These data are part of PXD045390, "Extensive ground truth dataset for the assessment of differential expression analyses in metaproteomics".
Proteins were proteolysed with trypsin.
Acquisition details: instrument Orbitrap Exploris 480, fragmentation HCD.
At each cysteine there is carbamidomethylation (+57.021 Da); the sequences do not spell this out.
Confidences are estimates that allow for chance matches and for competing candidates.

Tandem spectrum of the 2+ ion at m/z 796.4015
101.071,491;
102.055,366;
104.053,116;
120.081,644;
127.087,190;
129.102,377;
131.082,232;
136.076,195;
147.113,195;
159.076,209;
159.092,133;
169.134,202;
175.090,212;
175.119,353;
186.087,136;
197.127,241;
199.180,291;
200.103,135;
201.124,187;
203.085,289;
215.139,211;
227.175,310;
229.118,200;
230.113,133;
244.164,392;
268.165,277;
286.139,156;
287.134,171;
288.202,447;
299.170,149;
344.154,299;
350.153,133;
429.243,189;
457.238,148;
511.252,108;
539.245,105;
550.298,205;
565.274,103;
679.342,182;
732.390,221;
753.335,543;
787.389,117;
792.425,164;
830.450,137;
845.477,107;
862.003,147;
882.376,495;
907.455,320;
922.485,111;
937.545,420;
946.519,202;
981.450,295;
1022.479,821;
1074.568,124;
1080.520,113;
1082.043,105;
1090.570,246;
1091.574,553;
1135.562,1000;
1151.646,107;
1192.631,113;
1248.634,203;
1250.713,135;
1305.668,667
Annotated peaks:
- y1 +R, 175.119
- y2 +I, 288.202
- y4 +FD, 550.298
- y5 +E, 679.342
- y6 +L, 792.425
- y7 +D, 907.455
- y8 +D, 1022.479
- y9 +L, 1135.562
- y10 +L, 1248.634
- y11 +G, 1305.668
- b2 +SA, 159.076
- b3 +Q, 287.134
- b4 +G, 344.154
- b5 +L, 457.238
- a2, 131.082
- a5, 429.243
- precursor-H2O^2, 787.389
- int(QGL), 299.170
- immonium Q, 101.071
- immonium E, 102.055
- immonium F, 120.081
Best match: SAQGLLDDLEFDIR
Confidence: 99%
Chemical formula: C69H110N18O25
Precursor error: -0.3 ppm
Bond coverage: 11 of 13
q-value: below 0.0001
Observed mass: 1590.788 Da